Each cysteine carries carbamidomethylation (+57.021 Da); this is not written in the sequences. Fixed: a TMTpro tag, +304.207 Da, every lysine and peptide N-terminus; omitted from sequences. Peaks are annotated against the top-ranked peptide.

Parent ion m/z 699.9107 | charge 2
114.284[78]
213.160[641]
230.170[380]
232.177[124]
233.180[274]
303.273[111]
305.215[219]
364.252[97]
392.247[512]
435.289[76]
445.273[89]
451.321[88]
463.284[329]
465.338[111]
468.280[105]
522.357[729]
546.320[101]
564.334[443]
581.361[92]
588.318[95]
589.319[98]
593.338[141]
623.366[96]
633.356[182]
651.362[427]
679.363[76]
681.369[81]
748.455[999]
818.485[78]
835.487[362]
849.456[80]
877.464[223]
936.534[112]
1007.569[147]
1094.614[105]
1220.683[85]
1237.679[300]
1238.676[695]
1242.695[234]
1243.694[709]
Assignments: none made
Likeliest peptide: not identified

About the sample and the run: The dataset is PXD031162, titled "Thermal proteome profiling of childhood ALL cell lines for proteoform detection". In terms of species, the sample is from Homo sapiens. Sample details: material: cells; health: childhood B cell precursor acute lymphoblastic leukemia; extract: soluble protein after heat treatment; fraction: 56. Peptides were produced with trypsin as the protease. Data were collected with HCD fragmentation on Q Exactive HF.